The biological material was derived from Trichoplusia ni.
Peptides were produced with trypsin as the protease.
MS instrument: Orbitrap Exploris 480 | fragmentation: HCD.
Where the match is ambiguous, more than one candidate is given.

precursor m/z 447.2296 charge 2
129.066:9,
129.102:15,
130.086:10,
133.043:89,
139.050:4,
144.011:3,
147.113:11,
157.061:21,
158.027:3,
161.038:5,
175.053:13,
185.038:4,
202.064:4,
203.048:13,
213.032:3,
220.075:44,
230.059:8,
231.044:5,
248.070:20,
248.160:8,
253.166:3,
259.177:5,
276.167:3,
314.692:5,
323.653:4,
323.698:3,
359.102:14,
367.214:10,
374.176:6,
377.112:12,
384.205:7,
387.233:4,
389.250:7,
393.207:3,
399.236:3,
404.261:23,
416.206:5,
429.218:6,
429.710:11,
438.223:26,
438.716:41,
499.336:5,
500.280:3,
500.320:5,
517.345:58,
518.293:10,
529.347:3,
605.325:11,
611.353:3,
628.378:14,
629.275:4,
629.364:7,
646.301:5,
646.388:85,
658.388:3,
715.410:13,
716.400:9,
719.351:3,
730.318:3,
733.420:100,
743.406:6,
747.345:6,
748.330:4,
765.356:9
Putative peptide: C(cam)SELRTK (99%)
Mods: carbamidomethylation on C1
Formula: C35H64N12O13S
Calculated mass: 892.4437 Da
Bonds covered: 6 of 6
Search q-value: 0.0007
Source protein: Large ribosomal subunit protein uL29 (LOC113501556, A0A7E5WEG5)
Species: Trichoplusia ni
Order taken from the database: none
Peak annotations:
129.066:9 = unassigned,
129.102:15 = y1-H2O,
130.086:10 = y1-NH3,
133.043:89 = a1,
139.050:4 = unassigned,
144.011:3 = unassigned,
147.113:11 = y1,
157.061:21 = unassigned,
158.027:3 = unassigned,
161.038:5 = unassigned,
175.053:13 = unassigned,
185.038:4 = unassigned,
202.064:4 = unassigned,
203.048:13 = unassigned,
213.032:3 = unassigned,
220.075:44 = a2,
230.059:8 = b2-H2O,
231.044:5 = unassigned,
248.070:20 = b2,
248.160:8 = y2,
253.166:3 = unassigned,
259.177:5 = y4^2,
276.167:3 = unassigned,
314.692:5 = y5-H2O^2,
323.653:4 = b5^2,
323.698:3 = y5^2,
359.102:14 = b3-H2O,
367.214:10 = y6^2,
374.176:6 = b6^2,
377.112:12 = b3,
384.205:7 = unassigned,
387.233:4 = y3-NH3,
389.250:7 = unassigned,
393.207:3 = unassigned,
399.236:3 = internal-ELR,
404.261:23 = y3,
416.206:5 = unassigned,
429.218:6 = unassigned,
429.710:11 = unassigned,
438.223:26 = p-H2O^2,
438.716:41 = p-NH3^2,
499.336:5 = y4-H2O,
500.280:3 = internal-ELRT,
500.320:5 = y4-NH3,
517.345:58 = y4,
518.293:10 = unassigned,
529.347:3 = unassigned,
605.325:11 = unassigned,
611.353:3 = unassigned,
628.378:14 = y5-H2O,
629.275:4 = b5-NH3,
629.364:7 = y5-NH3,
646.301:5 = b5,
646.388:85 = y5,
658.388:3 = unassigned,
715.410:13 = y6-H2O,
716.400:9 = y6-NH3,
719.351:3 = a6,
730.318:3 = b6-NH3,
733.420:100 = y6,
743.406:6 = unassigned,
747.345:6 = b6,
748.330:4 = unassigned,
765.356:9 = unassigned